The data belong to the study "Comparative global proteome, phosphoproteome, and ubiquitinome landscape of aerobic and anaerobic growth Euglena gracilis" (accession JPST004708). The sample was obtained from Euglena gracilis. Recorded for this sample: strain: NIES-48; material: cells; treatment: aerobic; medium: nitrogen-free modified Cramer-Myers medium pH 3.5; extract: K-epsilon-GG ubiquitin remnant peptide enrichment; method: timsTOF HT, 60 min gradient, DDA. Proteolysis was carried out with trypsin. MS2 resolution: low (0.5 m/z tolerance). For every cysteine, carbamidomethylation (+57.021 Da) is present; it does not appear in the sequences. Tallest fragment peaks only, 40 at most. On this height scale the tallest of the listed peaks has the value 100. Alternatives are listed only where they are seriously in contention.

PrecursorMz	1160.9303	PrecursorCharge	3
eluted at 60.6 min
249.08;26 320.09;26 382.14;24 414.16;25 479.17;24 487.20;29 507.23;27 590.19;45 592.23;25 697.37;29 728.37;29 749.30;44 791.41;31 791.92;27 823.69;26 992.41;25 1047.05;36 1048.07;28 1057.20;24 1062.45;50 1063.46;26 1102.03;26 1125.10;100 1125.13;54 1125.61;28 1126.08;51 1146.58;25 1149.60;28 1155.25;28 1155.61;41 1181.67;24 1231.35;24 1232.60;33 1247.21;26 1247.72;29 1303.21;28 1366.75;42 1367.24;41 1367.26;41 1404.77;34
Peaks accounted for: y_22^2+ (1125.10); b_10 (1062.45); b_7 (749.30); y_27^2+ (1366.75); y_20^2+ (1047.05); b_12 (1232.60); y_15^2+ (791.41); precursor-H2O^3+ (1155.25); y_26^2+ (1303.21); b_25-H2O^2+ (1247.21); b_10 iso1 (1063.46); y_23^2+ (1181.67)
Top hit: GAWYEAAQNAGIGVNEVAVFTAAYGVVEVARGLK
Conf.: 0.60
Also possible: n/a
Observed mass: 3479.769 Da